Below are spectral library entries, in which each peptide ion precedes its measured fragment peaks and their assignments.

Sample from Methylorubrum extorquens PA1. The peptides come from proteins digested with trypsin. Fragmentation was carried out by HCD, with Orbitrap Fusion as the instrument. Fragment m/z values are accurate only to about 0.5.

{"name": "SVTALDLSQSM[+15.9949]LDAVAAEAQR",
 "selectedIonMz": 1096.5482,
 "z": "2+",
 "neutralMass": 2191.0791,
 "peaks": {"175.19": [12, "y1+"], "187.12": [11, "b2+"], "189.11": 11, "284.21": 11, "303.20": [16, "y2+"], "316.18": 11, "339.22": 15, "346.21": 14, "357.12": 25, "374.23": [80, "y3+"], "375.27": [16, "y3+ isotope"], "417.26": 28, "452.40": 23, "453.40": 13, "470.38": 24, "485.43": 10, "486.28": 10, "488.50": 12, "503.30": [39, "y4+"], "540.31": 11, "567.25": 16, "574.38": [66, "y5+"], "575.38": [10, "y5+ isotope"], "585.28": 21, "645.53": [100, "y6+"], "646.51": [34, "y6+ isotope"], "744.46": [21, "y7+"], "860.03": 12, "930.53": [25, "y9+"], "1043.64": [21, "y10+"], "1044.79": [16, "y10+ isotope"], "1083.10": 15, "1090.96": 13, "1092.02": 12, "1093.36": 10, "1175.82": 10, "1261.77": 22, "1262.66": 16, "1476.96": 18, "1477.94": 15}}
Conf.: confident

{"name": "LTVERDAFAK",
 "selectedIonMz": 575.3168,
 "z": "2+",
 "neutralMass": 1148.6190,
 "peaks": {"120.05": [38, "immonium F"], "129.09": [57, "y1-H2O+"], "130.01": 45, "147.08": [69, "y1+"], "187.10": [18, "a2+"], "200.13": [13, "y2-H2O+"], "201.99": 16, "215.16": [26, "b2+"], "218.20": [49, "y2+"], "376.37": 16, "390.38": 12, "436.23": [30, "y4+"], "452.84": 19, "458.26": 28, "468.27": [52, "y8++"], "469.05": 15, "474.32": 20, "497.98": 13, "506.55": 35, "518.89": [44, "y9++"], "522.94": 13, "530.25": 26, "553.36": 21, "566.41": [100, "p-H2O++"], "572.34": 13, "611.85": 18, "672.37": 14, "707.58": [18, "y6+"], "708.43": 13, "714.40": [44, "b6+"], "785.58": [42, "b7+"], "786.43": [13, "b7+ isotope"], "904.59": [17, "a8+"], "918.69": 14, "932.68": [69, "b8+"], "933.61": [28, "b8+ isotope"], "935.64": [44, "y8+"], "1003.60": [84, "b9+"], "1004.77": [37, "b9+ isotope"], "1036.73": [16, "y9+"]}}
Conf.: confident

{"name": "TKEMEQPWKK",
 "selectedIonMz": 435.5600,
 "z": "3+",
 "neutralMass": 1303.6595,
 "peaks": {"129.11": [100, "y1-H2O+"], "130.14": 22, "147.14": [20, "y1+"], "155.06": 10, "159.04": [9, "immonium W"], "212.19": [9, "b2-H2O+"], "230.13": [14, "b2+"], "240.19": 14, "256.31": 7, "275.34": [15, "y2+"], "279.55": 12, "284.25": 15, "298.12": 7, "315.26": 10, "335.26": 23, "341.31": 13, "359.16": [11, "b3+"], "360.34": 17, "368.41": 15, "390.19": 9, "390.98": 9, "412.35": 8, "424.32": 10, "429.26": [42, "p-H2O+++"], "430.37": 19, "452.09": 16, "461.29": [11, "y3+"], "473.80": [9, "y7++"], "489.48": 9, "490.33": 8, "518.30": 8, "529.54": 26, "538.38": [15, "y8++"], "558.40": [47, "y4+"], "559.46": [24, "y4+ isotope"], "601.34": 8, "602.74": 10, "619.37": [13, "b5+"], "669.54": 9, "675.52": 15}}
Conf.: confident

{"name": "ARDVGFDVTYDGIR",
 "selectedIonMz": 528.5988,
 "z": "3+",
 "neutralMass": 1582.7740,
 "peaks": {"120.05": [38, "immonium F"], "129.08": 18, "130.16": 15, "136.09": [21, "immonium Y"], "157.08": 19, "187.10": 21, "200.14": 13, "237.09": 19, "310.03": 18, "339.12": 12, "345.16": 76, "346.25": 20, "381.53": [19, "b7++"], "408.59": 14, "414.32": 14, "429.22": 12, "460.35": [87, "y4+"], "461.33": [21, "y4+ isotope"], "499.34": [30, "b5+"], "500.34": 14, "523.18": 15, "540.06": 25, "586.02": 22, "617.55": 12, "623.49": [85, "y5+"], "624.51": [43, "y5+ isotope"], "625.32": 15, "645.34": 16, "646.47": [32, "b6+"], "647.54": [13, "b6+ isotope"], "695.95": 49, "722.31": 19, "724.56": [100, "y6+"], "725.58": [37, "y6+ isotope"], "731.60": 30, "761.52": [89, "b7+"], "762.52": 74, "823.62": [25, "y7+"], "860.56": [14, "b8+"], "861.49": 16}}
Conf.: confident